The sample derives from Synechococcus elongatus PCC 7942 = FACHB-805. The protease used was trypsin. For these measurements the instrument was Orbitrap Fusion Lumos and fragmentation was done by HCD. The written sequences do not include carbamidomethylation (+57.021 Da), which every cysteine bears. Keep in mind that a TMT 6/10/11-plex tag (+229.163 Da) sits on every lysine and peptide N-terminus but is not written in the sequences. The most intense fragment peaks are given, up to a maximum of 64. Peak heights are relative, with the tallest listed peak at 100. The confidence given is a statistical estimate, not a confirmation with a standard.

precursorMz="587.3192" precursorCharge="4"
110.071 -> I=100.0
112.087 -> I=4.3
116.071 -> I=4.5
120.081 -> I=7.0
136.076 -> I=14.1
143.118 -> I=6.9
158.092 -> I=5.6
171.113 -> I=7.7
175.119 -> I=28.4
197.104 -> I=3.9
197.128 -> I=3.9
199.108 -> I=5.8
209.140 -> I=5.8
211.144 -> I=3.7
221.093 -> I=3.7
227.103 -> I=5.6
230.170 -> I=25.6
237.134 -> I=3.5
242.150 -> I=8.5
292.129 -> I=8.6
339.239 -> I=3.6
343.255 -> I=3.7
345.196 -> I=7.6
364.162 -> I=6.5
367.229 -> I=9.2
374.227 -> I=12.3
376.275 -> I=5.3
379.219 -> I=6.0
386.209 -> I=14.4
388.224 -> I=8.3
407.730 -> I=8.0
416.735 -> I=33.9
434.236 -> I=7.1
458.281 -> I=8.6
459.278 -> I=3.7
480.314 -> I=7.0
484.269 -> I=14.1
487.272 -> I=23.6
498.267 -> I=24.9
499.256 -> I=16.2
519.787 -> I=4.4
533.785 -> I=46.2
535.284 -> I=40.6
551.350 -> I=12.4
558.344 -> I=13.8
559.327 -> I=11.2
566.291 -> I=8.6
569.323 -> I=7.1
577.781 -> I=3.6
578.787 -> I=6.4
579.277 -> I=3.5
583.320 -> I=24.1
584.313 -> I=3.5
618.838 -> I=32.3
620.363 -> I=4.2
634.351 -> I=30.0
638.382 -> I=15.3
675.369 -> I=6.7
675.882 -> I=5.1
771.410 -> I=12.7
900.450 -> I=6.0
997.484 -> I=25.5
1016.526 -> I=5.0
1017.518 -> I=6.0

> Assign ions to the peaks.
110.07 is Imm-H, 533.79 is b(8)++, 535.28 is y(5)+, 416.74 is b(6)++, 618.84 is b(10)++, 634.35 is y(6)+, 175.12 is y(1)+, 230.17 is tag ion, 498.27 is b(7)++, 583.32 is b(9)++, 499.26 is y(9)++, 638.38 is b(4)+, 386.21 is y(7)++, 136.08 is Imm-Y, 771.41 is y(7)+, 551.35 is b(3)+, 367.23 is b(1)+, 292.13 is GYA internal, 242.15 is AVA internal, 388.22 is b(5)++, 407.73 is b(6)-H2O++, 171.11 is AV internal, 434.24 is y(4)+, 480.31 is b(2)+, 143.12 is AV-CO internal, 364.16 is PEH internal, 379.22 is b(5)-H2O++, 900.45 is y(8)+, 199.11 is PE-CO internal, 209.14 is HV-CO internal, 158.09 is y(1)-NH3+, 227.10 is PE internal, 112.09 is Imm-R-NH3, 221.09 is GY internal, 211.14 is LP internal, 237.13 is HV internal

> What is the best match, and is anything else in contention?
#1 HLASHGYAVALPEHVTTSAR (confident, 99%)

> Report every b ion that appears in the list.
b1, b2, b3, b4, b5, b6, b7, b8, b9 and b10.

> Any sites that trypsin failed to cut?
Missed sites: 0.